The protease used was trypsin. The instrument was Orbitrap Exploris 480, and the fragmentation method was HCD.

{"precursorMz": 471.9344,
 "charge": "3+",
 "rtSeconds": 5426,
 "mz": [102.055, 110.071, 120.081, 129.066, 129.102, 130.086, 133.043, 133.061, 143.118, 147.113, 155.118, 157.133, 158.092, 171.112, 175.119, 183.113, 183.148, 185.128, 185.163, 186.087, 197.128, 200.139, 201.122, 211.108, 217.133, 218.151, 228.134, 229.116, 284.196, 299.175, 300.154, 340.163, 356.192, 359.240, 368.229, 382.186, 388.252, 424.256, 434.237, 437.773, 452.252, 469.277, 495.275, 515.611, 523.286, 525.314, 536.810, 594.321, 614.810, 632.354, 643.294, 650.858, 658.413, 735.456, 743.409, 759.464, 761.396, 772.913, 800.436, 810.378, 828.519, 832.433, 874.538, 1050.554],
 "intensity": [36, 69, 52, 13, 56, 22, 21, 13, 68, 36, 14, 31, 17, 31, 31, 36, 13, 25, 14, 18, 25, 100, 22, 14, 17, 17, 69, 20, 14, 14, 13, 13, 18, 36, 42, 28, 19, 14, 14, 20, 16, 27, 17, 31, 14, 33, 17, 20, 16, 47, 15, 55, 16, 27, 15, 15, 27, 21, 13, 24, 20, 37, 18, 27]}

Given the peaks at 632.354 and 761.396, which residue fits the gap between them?
Spacing 129.042 -> glutamate (E), residue mass 129.043.

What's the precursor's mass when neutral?
Evaluating 3 × (m/z − 1.00728) gives 1412.781 Da.

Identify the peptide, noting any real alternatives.
LGANLLAEC(+57.02)LALR
Certainty: 0.99
Alternative assignments: none in contention

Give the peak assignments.
102.055 immonium E, 133.043 immonium C(cam), 143.118 a2, 158.092 y1-NH3, 171.112 b2, 175.119 y1, 356.192 b4, 359.240 y3, 434.237 y12 3+, 452.252 b5-NH3, 469.277 b5, 632.354 y5, 650.858 y12 2+, 761.396 y6, 832.433 y7